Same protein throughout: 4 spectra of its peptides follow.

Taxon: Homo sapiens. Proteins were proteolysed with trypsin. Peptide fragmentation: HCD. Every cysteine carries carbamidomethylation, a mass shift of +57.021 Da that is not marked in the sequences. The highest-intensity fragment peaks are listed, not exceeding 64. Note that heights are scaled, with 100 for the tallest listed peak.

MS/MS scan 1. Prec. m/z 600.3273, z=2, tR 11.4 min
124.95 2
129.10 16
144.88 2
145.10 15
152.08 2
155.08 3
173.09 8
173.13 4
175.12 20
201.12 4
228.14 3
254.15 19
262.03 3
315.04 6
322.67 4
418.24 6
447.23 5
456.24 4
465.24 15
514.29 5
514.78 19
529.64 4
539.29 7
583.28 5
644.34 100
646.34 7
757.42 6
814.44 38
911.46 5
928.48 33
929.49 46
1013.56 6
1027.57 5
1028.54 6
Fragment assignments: y5 (644.34), y7 (814.44), y8 (928.48), y1 (175.12), b3-H2O (254.15), a2 (145.10), b2 (173.09), b6-NH3 (539.29), y3 (418.24), y6 (757.42), y9++ (514.29), y9 (1027.57), y8-NH3 (911.46), b9-NH3++ (447.23), y8-NH3++ (456.24), y5++ (322.67), int. TV-CO (173.13), int. TV (201.12), b2-H2O (155.08)
Call: ATVNGLPEKDR (prob. 99%)

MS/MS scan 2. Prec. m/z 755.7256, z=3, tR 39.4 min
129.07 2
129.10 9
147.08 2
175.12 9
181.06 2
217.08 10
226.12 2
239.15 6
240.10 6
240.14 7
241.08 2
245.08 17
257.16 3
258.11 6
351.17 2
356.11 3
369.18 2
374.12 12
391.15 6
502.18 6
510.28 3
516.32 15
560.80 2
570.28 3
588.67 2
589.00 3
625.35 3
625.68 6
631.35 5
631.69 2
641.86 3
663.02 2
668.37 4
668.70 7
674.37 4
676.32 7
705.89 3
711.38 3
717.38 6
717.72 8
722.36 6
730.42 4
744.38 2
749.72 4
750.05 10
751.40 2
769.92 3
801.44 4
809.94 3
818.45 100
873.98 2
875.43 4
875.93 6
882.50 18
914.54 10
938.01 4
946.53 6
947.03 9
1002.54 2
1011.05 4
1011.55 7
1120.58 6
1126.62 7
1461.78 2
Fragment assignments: y14++ (818.45), y15++ (882.50), b2 (245.08), y4 (516.32), b3 (374.12), precursor-NH3+++ (750.05), a2 (217.08), y8 (914.54), y1 (175.12), y16++ M+1 (947.03), y18+++ M+1 (717.72), y10 (1126.62), b11++ (676.32), y9-H2O (1011.55), b4 (502.18), int. PQQRPD (722.36), b15++ M+1 (875.93), y16++ (946.53), int. EQ (258.11), int. EQ-H2O (240.10), y18+++ (717.38), y5 (631.35), y17+++ (674.37), b15++ (875.43), y16-NH3++ (938.01), y17++ (1011.05), precursor-H2O+++ (749.72), y7 (801.44), y6 (730.42), b9++ (570.28), y11++ (641.86), y14-NH3++ (809.94), y12++ (705.89), int. PQQR (510.28), b3-H2O (356.11), int. QK (257.16), y13++ (769.92), int. PQ (226.12), y17-NH3++ (1002.54), y15-NH3++ (873.98)
Call: DEEQKPQQRPDLAVDVLER (prob. 99%)

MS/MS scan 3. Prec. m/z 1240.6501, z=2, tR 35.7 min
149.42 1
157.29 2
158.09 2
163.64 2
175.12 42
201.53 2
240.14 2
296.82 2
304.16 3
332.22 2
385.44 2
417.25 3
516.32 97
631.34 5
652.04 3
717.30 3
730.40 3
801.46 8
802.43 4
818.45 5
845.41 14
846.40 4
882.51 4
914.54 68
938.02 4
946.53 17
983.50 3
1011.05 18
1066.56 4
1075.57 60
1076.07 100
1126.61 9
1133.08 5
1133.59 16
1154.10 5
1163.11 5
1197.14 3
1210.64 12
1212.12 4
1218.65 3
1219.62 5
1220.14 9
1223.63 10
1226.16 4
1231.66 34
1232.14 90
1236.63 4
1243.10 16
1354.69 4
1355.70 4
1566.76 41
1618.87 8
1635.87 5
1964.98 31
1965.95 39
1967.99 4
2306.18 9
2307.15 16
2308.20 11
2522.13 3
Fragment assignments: y18++ M+1 (1076.07), y4 (516.32), precursor-NH3++ (1232.14), y8 (914.54), y18++ (1075.57), y1 (175.12), b13 (1566.76), precursor-H2O++ (1231.66), b17 (1964.98), y17++ (1011.05), y16++ (946.53), b7 (845.41), y10 (1126.61), b20 (2306.18), y14-NH3 (1618.87), y7 (801.46), y5 (631.34), y19++ (1133.08), y14++ (818.45), y14 (1635.87), b11 M+1 (1355.70), b11 (1354.69), y15++ (882.51), y16-NH3++ (938.02), y18-H2O++ (1066.56), y2 (304.16), y3 (417.25), y20++ (1197.14), b6 (717.30), y1-NH3 (158.09)
Call: SKDEEQKPQQRPDLAVDVLER (prob. 99%)

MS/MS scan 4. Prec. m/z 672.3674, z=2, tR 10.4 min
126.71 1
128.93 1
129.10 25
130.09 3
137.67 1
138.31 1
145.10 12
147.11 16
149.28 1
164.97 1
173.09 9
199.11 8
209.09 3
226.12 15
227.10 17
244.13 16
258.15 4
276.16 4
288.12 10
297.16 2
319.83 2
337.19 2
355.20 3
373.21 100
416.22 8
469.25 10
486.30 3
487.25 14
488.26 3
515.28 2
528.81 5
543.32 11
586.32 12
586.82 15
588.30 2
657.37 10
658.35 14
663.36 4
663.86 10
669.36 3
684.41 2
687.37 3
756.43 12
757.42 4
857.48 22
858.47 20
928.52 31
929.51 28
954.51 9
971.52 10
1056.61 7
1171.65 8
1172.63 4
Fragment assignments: y3 (373.21), y9 (928.52), y1-H2O (129.10), y8 (857.48), int. PE (227.10), int. DK (244.13), y1 (147.11), y11++ M+1 (586.82), b5 (487.25), y11++ (586.32), y7 (756.43), a2 (145.10), y5 (543.32), b10 (971.52), precursor-NH3++ (663.86), y6 (657.37), b3 (288.12), b5-H2O (469.25), b2 (173.09), b4 (416.22), y11 (1171.65), int. PE-CO (199.11), y10 (1056.61), y10++ (528.81), precursor-H2O++ (663.36), y2 (276.16), y2-H2O (258.15), y3-H2O (355.20), y1-NH3 (130.09), y4 (486.30), int. PE-H2O (209.09), b7 (687.37), b7-H2O (669.36), b6 (588.30)
Call: TADKATVNGLPEK (prob. 99%)

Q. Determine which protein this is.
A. Leukocyte-associated immunoglobulin-like receptor 1 (LAIR1, Q6GTX8).

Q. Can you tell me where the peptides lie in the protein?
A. SKDEEQKPQQRPDLAVDVLER (199-219), DEEQKPQQRPDLAVDVLER (201-219), TADKATVNGLPEK (220-232), ATVNGLPEKDR (224-234).

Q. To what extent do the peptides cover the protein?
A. Covered residues: 36/287 (13%).